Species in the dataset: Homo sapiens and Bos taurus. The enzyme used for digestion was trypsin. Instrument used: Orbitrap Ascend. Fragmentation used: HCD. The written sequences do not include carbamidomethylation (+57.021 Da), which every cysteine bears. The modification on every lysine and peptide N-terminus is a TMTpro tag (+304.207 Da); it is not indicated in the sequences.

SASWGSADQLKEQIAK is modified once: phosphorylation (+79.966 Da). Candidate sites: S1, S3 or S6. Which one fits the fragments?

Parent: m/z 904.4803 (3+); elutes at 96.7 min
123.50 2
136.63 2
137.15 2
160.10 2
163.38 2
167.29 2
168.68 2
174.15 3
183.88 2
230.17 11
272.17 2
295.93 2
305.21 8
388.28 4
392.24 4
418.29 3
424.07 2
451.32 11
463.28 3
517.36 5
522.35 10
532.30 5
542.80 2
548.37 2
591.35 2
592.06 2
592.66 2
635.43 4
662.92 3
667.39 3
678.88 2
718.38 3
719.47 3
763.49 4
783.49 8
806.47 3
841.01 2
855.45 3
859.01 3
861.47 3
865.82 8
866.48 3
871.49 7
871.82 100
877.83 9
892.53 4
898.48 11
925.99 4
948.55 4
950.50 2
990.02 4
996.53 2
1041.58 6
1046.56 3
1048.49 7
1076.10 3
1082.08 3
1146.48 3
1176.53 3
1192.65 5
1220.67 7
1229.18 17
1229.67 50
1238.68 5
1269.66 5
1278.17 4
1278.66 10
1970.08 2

S3 fits b1 at 392.24 and b2 at 463.28; the alternative, S1, fails to. Compatible with y12^2 at 948.55 and y13^2 at 1041.58: S3. Not compatible: S6. Modified at S3: SAS(ph)WGSADQLKEQIAK.

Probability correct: 98%
Labelled peaks:
m/z 305.21: whole tag
m/z 392.24: b1
m/z 451.32: y1
m/z 463.28: b2
m/z 522.35: y2
m/z 532.30: b3-H3PO4
m/z 635.43: y3
m/z 662.92: y6^2
m/z 718.38: b4-H3PO4
m/z 719.47: y7^2
m/z 763.49: y4
m/z 783.49: y8^2
m/z 841.01: y9^2
m/z 861.47: b11-H3PO4^2
m/z 871.82: precursor-H3PO4^3
m/z 892.53: y5
m/z 898.48: precursor-H2O^3
m/z 925.99: b12-H3PO4^2
m/z 948.55: y12^2
m/z 990.02: b13-H3PO4^2
m/z 1041.58: y13^2
m/z 1046.56: b14-H3PO4^2
m/z 1048.49: b8-H3PO4
m/z 1076.10: y14-H3PO4^2
m/z 1082.08: b15-H3PO4^2
m/z 1146.48: b8
m/z 1176.53: b9-H3PO4